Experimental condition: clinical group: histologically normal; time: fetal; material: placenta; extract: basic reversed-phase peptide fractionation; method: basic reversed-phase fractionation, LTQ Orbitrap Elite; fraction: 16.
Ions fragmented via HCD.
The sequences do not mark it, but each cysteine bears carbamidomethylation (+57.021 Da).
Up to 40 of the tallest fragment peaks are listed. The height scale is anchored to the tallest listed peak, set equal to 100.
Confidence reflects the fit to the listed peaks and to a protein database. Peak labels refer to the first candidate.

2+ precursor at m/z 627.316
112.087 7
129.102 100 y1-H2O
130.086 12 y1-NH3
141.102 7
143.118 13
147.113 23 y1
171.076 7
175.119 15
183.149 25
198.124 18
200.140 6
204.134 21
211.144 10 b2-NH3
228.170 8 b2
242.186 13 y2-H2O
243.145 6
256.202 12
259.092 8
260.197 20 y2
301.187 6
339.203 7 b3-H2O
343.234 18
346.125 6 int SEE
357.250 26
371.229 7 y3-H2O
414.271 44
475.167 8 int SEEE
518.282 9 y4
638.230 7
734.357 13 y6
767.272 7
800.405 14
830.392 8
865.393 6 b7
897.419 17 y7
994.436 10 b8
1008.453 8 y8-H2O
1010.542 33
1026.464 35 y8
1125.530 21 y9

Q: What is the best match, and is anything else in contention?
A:
1. KVEYSEEELK: 99%

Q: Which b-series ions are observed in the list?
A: b2, b7 and b8.

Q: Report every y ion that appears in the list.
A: y1, y2, y4, y6, y7, y8 and y9.